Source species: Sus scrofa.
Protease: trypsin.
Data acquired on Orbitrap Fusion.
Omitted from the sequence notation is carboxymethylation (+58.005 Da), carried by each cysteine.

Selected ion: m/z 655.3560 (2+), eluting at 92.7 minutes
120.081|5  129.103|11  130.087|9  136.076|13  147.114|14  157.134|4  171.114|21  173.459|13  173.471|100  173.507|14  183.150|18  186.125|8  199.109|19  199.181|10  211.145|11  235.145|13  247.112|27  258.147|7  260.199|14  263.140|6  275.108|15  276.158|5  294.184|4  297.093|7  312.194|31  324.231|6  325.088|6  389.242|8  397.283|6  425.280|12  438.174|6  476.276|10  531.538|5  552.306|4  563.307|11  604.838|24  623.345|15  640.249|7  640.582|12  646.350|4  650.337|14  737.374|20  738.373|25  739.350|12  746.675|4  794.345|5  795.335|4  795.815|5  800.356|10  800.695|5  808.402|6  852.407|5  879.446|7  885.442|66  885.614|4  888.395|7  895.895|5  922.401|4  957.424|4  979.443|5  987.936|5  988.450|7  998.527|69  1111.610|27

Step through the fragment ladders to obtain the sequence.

The precursor ion (m/z 655.3560, charge 2+) has a neutral mass of 1308.697 Da.

y series from the C-terminal end, starting value H2O + H+ (19.018):
y1 147.114: +128.096 = K
y2 260.199: +113.085 = L/I
y3 389.242: +129.043 = E
y4 552.306: +163.064 = Y
y5 623.345: +71.039 = A
y6 738.373: +115.028 = D
y7 885.442: +147.069 = F
y8 998.527: +113.085 = L/I
y9 1111.610: +113.083 = L/I
Between the last y ion and the whole peptide (MH+): 198.09 = a gap (could be P + T, in either order)

b series read N-terminus first; origin at a proton (1.007):
b2 199.109: +198.102 = a gap (could be P + T, in either order)
b3 312.194: +113.085 = L/I
b4 425.280: +113.086 = L/I

These steps get as far as [198.102 Da]LLFDAYELK, leaving the gaps open. Mass does not tell L from I, so L stands for either.

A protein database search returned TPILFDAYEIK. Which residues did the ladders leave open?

Gap 198.102 -> TP (198.100)
The whole peptide comes to 1308.697 Da, against 1308.697 measured.

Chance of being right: 99%
Identified fragments: 120.081: immonium F; 129.103: y1-H2O; 130.087: y1-NH3; 136.076: immonium Y; 147.114: y1; 171.114: a2; 183.150: int. PI-CO; 199.109: b2; 211.145: int. PI; 260.199: y2; 294.184: b3-H2O; 312.194: b3; 324.231: int. PIL; 389.242: y3; 397.283: a4; 425.280: b4; 552.306: y4; 604.838: y10(2+); 623.345: y5; 646.350: precursor-H2O(2+); 738.373: y6; 885.442: y7; 998.527: y8; 1111.610: y9